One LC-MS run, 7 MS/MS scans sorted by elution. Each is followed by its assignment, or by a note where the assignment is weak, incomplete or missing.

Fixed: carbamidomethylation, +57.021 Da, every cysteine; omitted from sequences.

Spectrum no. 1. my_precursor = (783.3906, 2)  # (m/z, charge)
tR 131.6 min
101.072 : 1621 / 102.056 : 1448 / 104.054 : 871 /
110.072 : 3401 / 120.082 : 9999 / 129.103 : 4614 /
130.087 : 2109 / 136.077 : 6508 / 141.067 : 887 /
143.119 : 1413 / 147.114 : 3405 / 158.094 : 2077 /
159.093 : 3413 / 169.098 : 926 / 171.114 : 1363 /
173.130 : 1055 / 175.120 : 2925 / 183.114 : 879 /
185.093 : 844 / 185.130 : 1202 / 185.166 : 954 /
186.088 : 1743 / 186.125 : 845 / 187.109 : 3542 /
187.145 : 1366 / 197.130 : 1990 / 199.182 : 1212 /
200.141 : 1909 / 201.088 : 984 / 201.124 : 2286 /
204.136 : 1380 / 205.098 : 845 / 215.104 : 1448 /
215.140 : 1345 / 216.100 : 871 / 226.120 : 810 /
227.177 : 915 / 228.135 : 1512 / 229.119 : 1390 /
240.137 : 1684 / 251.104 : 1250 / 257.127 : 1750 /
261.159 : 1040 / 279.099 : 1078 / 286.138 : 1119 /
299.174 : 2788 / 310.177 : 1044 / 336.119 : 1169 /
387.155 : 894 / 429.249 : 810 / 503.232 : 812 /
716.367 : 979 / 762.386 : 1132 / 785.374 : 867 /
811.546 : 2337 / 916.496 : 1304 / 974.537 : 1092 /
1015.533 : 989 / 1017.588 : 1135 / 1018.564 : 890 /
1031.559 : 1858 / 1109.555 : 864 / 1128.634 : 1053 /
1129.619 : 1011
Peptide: DVDGFGPFNVGELAK via the M+1 peak
Confidence: 85%
Runners-up: something unlisted (confidence 15%)
PTMs: none
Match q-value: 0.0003
From protein: C-1-tetrahydrofolate synthase, cytoplasmic (MIS11, Q59SM8)
Fragment assignments: immonium F = 120.082, y1-18 = 129.103, a2 = 187.109, y1 = 147.114, y2-17 = 201.124, y1-17 = 130.087, y2-18 = 200.141, y10 = 1031.559, immonium E = 102.056, b2 = 215.104, y9 = 974.537, y14-18^2+ = 716.367, b4 = 387.155

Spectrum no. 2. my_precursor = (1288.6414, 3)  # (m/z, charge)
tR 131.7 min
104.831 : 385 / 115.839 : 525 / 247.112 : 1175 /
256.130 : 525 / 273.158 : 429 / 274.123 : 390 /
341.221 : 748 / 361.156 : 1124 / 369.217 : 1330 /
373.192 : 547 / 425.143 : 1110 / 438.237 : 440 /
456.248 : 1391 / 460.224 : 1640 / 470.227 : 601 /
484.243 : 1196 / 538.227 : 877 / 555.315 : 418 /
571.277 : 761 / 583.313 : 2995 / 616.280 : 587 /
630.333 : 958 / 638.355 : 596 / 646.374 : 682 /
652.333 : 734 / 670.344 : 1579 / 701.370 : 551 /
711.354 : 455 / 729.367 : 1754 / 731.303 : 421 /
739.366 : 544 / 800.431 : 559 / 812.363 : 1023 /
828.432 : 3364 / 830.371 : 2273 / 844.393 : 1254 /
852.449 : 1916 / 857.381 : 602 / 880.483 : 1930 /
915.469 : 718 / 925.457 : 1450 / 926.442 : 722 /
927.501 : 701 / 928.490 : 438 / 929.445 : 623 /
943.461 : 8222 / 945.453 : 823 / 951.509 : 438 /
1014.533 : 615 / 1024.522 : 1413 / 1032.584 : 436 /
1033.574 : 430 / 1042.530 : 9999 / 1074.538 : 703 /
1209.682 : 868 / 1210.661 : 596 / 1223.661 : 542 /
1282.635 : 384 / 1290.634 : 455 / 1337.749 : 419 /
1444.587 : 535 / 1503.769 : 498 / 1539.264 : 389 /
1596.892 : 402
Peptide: DGDHITFAGEGDQ[Deamidated]TPGVTPGDVVFIISQKPHPVFQR via the M+1 peak
Confidence: 55%
Runners-up: DGDHITFAGEGDQTPGVTPGDVVFIISQKPHPVFQR via the M+2 peak (confidence 30%)
Deamidation and a 13C precursor both add about 1 Da.
From protein: Type I HSP40 co-chaperone (YDJ1, A0A1D8PSQ3)
Fragment assignments (first sequence): y7 = 880.483, b4 = 425.143, b5 = 538.227, y22^2+ = 1209.682, y5 = 646.374, b8 = 857.381, y10 = 1223.661, y28^2+ = 1503.769, y18^2+ = 1032.584, y13 = 1596.892, y29^2+ = 1539.264, prec-17^3+ = 1282.635

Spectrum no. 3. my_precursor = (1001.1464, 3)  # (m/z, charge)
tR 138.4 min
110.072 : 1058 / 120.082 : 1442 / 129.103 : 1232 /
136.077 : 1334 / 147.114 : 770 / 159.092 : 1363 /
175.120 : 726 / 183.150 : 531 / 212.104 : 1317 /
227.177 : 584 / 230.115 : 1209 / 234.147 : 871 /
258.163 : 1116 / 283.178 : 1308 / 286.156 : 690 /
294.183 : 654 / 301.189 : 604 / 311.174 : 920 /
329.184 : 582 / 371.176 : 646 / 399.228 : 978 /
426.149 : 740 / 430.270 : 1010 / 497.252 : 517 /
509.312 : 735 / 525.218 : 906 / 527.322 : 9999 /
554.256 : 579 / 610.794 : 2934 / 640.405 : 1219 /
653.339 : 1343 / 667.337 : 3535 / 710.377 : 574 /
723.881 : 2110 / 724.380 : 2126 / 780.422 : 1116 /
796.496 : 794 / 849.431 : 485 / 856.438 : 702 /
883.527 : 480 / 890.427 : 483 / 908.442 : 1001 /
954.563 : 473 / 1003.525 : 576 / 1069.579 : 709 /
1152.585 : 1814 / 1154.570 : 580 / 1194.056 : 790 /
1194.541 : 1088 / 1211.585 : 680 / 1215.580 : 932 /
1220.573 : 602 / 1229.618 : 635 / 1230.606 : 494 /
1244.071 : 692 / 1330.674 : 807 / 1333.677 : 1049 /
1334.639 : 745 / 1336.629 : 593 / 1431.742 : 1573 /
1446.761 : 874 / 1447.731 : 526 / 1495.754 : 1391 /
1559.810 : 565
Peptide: AGTVWVNTYNDFHPM[Oxidation]VPFGGFSASGIGR via the M+1 peak
Confidence: 85%
Runners-up: something unlisted (confidence 15%)
PTMs: oxidation on M15
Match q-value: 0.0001
From protein: Aldehyde dehydrogenase (NAD(P)(+)) (ALD5, A0A1D8PGT5)
Fragment assignments: y12 = 1152.585, y15-64 = 1431.742, immonium F = 120.082, y15 = 1495.754, immonium W = 159.092, immonium Y = 136.077, b3-18 = 212.104, b3 = 230.115, immonium H = 110.072, b4-18 = 311.174, y22^2+ = 1194.056, y1 = 175.120, a4 = 301.189, y24^2+ = 1336.629, b4 = 329.184, b5-18 = 497.252

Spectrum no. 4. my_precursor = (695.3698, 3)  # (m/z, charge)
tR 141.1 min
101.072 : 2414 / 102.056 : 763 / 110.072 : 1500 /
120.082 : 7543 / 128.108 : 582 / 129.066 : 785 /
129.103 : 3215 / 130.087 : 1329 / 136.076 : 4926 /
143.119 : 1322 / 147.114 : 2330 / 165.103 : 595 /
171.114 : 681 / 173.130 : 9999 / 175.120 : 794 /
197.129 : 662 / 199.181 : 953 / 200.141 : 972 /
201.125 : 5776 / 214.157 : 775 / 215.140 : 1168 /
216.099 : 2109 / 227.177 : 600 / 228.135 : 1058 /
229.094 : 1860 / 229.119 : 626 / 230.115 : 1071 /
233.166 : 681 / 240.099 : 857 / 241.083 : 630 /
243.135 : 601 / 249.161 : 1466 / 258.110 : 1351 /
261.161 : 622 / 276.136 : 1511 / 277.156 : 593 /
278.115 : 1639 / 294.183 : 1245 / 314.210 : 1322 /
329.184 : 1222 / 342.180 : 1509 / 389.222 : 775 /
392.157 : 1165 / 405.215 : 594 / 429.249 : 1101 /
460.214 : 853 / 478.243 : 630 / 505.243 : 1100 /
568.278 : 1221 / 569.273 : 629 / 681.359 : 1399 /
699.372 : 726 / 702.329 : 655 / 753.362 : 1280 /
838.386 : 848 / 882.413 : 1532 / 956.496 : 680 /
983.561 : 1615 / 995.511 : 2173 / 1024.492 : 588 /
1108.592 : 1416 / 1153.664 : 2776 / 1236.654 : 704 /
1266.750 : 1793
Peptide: QEISQLFQIIESDKEFK via the M+2 peak
Confidence: 99%
PTMs: none
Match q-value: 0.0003
From protein: Eukaryotic translation initiation factor 3 subunit A (RPG1A, Q59PL9)
Fragment assignments: immonium F = 120.082, y1-18 = 129.103, a1 = 101.072, y1 = 147.114, y8 = 995.511, y9 = 1108.592, b6-18 = 681.359, b2 = 258.110, y1-17 = 130.087, y2 = 294.183, int ISQ = 329.184, b5-18 = 568.278, a2 = 230.115, b2-18 = 240.099, int QLF = 389.222, immonium E = 102.056, b6 = 699.372, y10 = 1236.654, b8-18 = 956.496, b2-17 = 241.083, y3-18 = 405.215, y2-17 = 277.156

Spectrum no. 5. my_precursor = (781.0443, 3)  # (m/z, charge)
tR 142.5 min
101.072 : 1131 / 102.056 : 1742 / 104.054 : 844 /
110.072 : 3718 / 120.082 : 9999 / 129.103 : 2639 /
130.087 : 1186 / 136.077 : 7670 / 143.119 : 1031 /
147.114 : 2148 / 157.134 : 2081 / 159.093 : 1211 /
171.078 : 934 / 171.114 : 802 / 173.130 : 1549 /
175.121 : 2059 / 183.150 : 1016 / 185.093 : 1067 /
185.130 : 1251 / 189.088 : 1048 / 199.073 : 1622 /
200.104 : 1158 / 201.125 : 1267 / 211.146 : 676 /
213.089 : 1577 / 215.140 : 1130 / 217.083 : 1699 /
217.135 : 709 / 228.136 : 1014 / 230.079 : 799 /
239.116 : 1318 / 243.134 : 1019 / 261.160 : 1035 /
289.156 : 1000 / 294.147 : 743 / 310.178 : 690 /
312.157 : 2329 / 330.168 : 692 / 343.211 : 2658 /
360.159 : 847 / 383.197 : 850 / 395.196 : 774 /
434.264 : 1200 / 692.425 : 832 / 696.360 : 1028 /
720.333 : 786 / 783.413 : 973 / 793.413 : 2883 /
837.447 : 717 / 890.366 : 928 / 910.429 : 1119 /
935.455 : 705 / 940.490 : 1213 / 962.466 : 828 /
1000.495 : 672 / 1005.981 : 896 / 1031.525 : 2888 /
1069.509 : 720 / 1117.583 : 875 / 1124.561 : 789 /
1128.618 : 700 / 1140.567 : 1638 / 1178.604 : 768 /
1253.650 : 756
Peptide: ESIAQEYEHLAEFPFDSSIK via the M+1 peak
Confidence: 99%
PTMs: none
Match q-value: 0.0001
From protein: P-type Na(+) transporter (ENA2, Q5ABA1)
Fragment assignments: immonium F = 120.082, immonium Y = 136.077, immonium H = 110.072, y7 = 793.413, y1-18 = 129.103, b3-18 = 312.157, y1 = 147.114, int IA-28 = 157.134, a1 = 102.056, b2 = 217.083, y10 = 1140.567, b2-18 = 199.073, int SI-28 = 173.130, int SI = 201.125, int IA = 185.130, y8 = 940.490, y4 = 434.264, y1-17 = 130.087, int AQ = 200.104, immonium Q = 101.072, a2 = 189.088, y6 = 696.360, y17^2+ = 1005.981, b4-18 = 383.197, int PFD = 360.159, y11 = 1253.650, b3 = 330.168

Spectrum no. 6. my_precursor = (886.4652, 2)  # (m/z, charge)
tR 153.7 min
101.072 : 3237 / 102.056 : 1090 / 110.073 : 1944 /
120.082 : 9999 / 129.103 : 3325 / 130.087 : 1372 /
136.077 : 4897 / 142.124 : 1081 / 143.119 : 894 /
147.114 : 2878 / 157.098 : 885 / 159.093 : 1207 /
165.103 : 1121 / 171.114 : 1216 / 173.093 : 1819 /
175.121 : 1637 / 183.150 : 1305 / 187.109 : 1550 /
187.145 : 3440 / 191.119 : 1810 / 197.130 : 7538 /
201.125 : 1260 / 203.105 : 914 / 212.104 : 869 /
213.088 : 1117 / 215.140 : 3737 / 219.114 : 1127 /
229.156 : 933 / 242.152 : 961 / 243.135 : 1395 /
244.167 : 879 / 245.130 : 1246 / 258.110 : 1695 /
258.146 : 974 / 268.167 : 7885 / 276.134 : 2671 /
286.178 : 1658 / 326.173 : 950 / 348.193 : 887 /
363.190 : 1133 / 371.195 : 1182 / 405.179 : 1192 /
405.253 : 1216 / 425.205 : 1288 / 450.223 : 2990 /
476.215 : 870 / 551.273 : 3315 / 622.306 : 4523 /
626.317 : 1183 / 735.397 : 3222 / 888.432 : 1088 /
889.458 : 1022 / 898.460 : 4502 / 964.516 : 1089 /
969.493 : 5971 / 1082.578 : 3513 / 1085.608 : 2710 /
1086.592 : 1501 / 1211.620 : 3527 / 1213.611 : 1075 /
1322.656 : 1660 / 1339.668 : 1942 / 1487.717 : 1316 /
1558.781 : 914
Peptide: no confident match

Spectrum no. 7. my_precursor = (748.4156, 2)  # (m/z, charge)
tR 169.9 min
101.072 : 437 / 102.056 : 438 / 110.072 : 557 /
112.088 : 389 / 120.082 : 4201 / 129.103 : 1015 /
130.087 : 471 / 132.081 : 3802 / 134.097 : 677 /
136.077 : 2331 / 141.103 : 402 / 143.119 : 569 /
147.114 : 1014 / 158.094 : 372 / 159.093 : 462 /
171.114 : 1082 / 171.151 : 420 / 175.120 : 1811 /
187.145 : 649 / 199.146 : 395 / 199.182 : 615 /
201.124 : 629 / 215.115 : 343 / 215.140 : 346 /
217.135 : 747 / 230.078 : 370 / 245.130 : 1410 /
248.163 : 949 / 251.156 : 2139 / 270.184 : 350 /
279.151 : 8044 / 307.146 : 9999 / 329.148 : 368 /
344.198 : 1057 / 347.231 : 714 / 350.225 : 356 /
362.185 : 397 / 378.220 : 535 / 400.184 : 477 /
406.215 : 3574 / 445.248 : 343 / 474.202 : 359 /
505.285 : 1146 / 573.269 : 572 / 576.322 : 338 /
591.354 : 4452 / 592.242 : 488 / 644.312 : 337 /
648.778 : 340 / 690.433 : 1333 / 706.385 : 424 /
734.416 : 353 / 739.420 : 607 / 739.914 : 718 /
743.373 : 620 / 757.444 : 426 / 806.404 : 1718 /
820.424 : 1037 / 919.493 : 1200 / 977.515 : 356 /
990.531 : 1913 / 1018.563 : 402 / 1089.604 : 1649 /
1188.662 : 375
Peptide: not identified

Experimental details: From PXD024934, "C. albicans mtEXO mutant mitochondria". Biological source: Candida albicans. Proteins were cut into peptides with trypsin. MS/MS on LTQ Orbitrap Elite, fragmentation by HCD.